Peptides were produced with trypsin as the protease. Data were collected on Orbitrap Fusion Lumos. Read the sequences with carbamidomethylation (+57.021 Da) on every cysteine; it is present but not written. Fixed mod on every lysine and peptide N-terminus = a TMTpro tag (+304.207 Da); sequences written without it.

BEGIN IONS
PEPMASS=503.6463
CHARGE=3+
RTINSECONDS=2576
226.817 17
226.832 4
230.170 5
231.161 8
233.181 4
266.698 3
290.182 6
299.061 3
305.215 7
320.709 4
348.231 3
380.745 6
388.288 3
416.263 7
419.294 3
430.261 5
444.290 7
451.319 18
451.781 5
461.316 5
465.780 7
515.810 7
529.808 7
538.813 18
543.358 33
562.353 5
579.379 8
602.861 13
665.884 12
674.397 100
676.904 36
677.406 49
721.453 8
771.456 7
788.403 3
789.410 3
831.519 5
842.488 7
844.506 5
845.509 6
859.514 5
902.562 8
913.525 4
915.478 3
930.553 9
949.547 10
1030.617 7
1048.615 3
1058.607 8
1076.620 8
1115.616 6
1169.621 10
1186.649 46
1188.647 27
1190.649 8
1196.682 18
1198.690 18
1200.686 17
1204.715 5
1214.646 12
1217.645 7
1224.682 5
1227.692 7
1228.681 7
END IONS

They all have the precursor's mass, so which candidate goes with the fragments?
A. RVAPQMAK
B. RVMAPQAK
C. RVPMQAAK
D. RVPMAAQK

Best fit: D

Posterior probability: 0.99
Fragment matches: 231.16 is b1^2+, 305.22 is whole tag, 320.71 is b3-NH3^2+, 430.26 is b5^2+, 451.32 is y1, 461.32 is b1, 465.78 is b6^2+, 529.81 is b7^2+, 543.36 is b2-NH3, 562.35 is y2-NH3, 579.38 is y2, 721.45 is y4, 771.46 is b4-NH3, 831.52 is a5, 842.49 is b5-NH3, 859.51 is b5, 902.56 is a6, 913.53 is b6-NH3, 930.55 is b6, 949.55 is y6, 1030.62 is a7, 1048.62 is y7, 1058.61 is b7